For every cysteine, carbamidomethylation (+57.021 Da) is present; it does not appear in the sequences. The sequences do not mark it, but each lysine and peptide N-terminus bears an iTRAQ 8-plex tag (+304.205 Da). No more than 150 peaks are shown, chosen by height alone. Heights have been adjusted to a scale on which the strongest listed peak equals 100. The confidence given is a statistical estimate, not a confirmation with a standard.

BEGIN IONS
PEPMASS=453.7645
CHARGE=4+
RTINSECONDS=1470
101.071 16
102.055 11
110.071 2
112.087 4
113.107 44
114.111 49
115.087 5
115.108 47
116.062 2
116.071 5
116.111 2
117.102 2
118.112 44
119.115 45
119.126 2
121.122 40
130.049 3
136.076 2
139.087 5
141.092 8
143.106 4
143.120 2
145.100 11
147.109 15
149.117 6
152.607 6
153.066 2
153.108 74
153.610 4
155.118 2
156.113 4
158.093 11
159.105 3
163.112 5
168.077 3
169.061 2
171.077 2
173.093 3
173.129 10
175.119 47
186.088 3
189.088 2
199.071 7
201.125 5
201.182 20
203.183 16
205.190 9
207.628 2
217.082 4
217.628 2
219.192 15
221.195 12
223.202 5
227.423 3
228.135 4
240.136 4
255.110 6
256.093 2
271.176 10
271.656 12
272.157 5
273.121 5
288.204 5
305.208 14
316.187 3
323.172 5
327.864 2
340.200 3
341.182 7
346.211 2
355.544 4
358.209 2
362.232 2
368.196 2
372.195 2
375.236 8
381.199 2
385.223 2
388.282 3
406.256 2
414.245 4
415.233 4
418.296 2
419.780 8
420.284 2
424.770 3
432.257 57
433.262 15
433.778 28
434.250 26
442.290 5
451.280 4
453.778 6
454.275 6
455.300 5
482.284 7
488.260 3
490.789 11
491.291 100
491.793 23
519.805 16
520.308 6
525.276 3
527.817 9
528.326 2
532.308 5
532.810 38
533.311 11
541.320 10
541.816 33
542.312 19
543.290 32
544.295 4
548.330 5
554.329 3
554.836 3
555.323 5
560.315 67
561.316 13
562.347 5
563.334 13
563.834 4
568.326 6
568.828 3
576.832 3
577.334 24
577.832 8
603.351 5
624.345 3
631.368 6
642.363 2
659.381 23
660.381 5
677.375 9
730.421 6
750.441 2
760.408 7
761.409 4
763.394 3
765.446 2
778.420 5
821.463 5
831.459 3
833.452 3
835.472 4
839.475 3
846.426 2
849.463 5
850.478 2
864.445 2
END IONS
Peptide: EKDTAVQGSIR [99%]
Formula: C63[13C]14H134N22[15N]2O25
Precursor error: -4.0 ppm
Intensity explained: 64%
Bonds covered: 10 of 10
Neutral mass: 1811.029 Da
Order not fixed by the main ion series: none
Explained peaks: 101.071 = imm. Q, 102.055 = imm. E, 112.087 = imm. R-NH3, 113.107 = reporter, 114.111 = reporter, 115.108 = reporter, 116.111 = reporter, 117.102 = reporter, 118.112 = reporter, 119.115 = reporter, 121.122 = reporter, 158.093 = y1-NH3, 173.093 = int(TA), 173.129 = int(SI-CO), 175.119 = y1, 186.088 = int(QG), 189.088 = int(DT-CO), 199.071 = int(DT-H2O), 201.125 = int(SI), 207.628 = y4-H2O++, 217.082 = int(DT), 228.135 = int(VQ), 255.110 = int(QGS-H2O), 271.176 = y2-NH3, 271.656 = y5-H2O++, 272.157 = y5-H2O++ iso1, 273.121 = int(QGS), 288.204 = y2, 358.209 = y3-NH3, 375.236 = y3, 406.256 = a1, 414.245 = y4-H2O, 415.233 = y4-NH3, 424.770 = b2-H2O++, 432.257 = y4, 433.262 = y4 iso1, 433.778 = b2++, 434.250 = b1, 482.284 = b3-H2O++, 491.291 = b3++, 491.793 = b3++ iso1, 532.810 = b4-H2O++, 533.311 = b4-H2O++ iso1, 541.816 = b4++, 543.290 = y5-NH3, 544.295 = y5-NH3 iso1, 548.330 = int(KD), 560.315 = y5, 561.316 = y5 iso1, 568.326 = b5-H2O++, 568.828 = b5-H2O++ iso1, 577.334 = b5++, 577.832 = b5++ iso1, 642.363 = y6-NH3, 659.381 = y6, 660.381 = y6 iso1, 730.421 = y7, 831.459 = y8

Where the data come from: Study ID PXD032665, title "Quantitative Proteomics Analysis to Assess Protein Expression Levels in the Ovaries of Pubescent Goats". Sampled organism(s): Capra hircus. Sample details: strain: Anhui white goat; material: ovary; itraq mix: prepubertal and pubertal ovaries. Digestion protease: trypsin. Spectrometer: Q Exactive HF.